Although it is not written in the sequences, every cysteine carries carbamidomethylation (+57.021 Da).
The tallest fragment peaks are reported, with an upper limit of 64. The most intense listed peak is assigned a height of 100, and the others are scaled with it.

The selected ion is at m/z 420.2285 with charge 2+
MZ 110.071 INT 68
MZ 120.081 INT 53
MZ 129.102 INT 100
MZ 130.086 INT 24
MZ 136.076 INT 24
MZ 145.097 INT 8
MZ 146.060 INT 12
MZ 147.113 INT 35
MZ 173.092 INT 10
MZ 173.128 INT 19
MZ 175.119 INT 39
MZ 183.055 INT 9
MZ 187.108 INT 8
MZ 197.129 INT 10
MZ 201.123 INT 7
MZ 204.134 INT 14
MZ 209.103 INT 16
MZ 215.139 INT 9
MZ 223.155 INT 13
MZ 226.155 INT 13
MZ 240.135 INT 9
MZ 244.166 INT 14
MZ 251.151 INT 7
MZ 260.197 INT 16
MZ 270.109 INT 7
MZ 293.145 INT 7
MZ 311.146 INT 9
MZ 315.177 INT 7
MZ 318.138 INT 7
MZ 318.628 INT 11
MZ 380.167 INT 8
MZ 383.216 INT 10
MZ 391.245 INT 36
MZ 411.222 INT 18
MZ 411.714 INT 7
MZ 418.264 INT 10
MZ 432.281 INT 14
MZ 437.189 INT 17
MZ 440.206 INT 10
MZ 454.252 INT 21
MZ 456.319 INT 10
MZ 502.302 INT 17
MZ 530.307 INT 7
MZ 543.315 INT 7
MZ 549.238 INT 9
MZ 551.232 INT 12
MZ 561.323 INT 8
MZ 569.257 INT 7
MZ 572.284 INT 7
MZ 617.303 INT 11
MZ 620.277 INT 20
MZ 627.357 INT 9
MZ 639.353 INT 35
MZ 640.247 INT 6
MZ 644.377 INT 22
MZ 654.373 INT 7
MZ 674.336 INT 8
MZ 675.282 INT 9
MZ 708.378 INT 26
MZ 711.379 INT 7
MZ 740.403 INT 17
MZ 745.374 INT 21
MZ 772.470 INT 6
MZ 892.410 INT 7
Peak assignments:
- 110.071: immonium H
- 175.119: y1
- 383.216: y3
- 411.222: precursor-H2O 2+
- 411.714: precursor-NH3 2+
- 454.252: y4
- 654.373: y6
Best hit: QGSIAHAR (moderate)
Measured neutral mass: 838.442 Da

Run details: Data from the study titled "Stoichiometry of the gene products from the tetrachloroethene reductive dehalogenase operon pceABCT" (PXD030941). The digestion used trypsin. Measured on Orbitrap Exploris 480.